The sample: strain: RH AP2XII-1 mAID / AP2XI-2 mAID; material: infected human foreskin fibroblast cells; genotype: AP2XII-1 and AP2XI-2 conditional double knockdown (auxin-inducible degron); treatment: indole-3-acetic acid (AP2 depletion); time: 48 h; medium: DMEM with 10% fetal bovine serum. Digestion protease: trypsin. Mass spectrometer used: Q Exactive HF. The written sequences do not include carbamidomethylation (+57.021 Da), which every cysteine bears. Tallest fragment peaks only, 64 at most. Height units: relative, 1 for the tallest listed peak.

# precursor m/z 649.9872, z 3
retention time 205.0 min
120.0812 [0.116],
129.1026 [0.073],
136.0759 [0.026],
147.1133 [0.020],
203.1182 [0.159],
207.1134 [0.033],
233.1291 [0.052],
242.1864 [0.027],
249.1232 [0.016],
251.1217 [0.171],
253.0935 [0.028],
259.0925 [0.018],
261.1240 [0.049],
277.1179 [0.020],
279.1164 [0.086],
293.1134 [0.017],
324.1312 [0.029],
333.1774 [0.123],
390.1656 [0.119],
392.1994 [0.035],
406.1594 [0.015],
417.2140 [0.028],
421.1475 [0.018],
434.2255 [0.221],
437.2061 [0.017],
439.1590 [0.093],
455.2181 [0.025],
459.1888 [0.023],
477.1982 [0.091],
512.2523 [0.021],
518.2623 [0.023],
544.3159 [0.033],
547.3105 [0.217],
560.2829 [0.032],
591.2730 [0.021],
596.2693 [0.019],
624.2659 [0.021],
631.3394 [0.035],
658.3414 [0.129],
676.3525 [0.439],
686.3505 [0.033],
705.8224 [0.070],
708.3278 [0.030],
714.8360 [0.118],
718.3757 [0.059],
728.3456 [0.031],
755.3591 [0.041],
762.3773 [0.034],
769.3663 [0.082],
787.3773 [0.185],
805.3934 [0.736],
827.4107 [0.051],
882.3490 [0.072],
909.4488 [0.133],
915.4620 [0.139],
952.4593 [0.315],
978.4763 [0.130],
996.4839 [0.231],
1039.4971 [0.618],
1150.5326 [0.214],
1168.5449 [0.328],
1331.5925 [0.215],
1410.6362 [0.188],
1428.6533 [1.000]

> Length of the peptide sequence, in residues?
16 residues long.

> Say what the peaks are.
| m/z | ion |
|---|---|
| 147.1133 | y_1+ |
| 333.1774 | y_3+ |
| 434.2255 | y_4+ |
| 547.3105 | y_5+ |
| 676.3525 | y_6+ |
| 805.3934 | y_7+ |
| 952.4593 | y_8+ |
| 1039.4971 | y_9+ |
| 1168.5449 | y_10+ |
| 1331.5925 | y_11+ |
| 1428.6533 | y_12+ |
| 714.8360 | y_12++ |
| 279.1164 | b_2+ |
| 392.1994 | b_3+ |
| 909.4488 | b_7+ |
| 996.4839 | b_8+ |
| 129.1026 | y_1-H2O+ |
| 658.3414 | y_6-H2O+ |
| 787.3773 | y_7-H2O+ |
| 1150.5326 | y_10-H2O+ |
| 1410.6362 | y_12-H2O+ |
| 705.8224 | y_12-H2O++ |
| 978.4763 | b_8-H2O+ |
| 251.1217 | a_2+ |
| 233.1291 | internal PY-CO |
| 242.1864 | internal LK |
| 249.1232 | internal FE-CO |
| 259.0925 | internal EE |
| 261.1240 | internal PY |
| 277.1179 | internal FE |
| 293.1134 | internal YE |
| 390.1656 | internal PYE |
| 406.1594 | internal FEE |
| 477.1982 | internal PYES |
| 518.2623 | internal KPYE |
| 624.2659 | internal PYESF |
| 120.0812 | imm F |
| 136.0759 | imm Y |

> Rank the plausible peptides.
1. FMLKPYESFEELTGEK | 0.99

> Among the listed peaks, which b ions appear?
b2, b3, b7 and b8.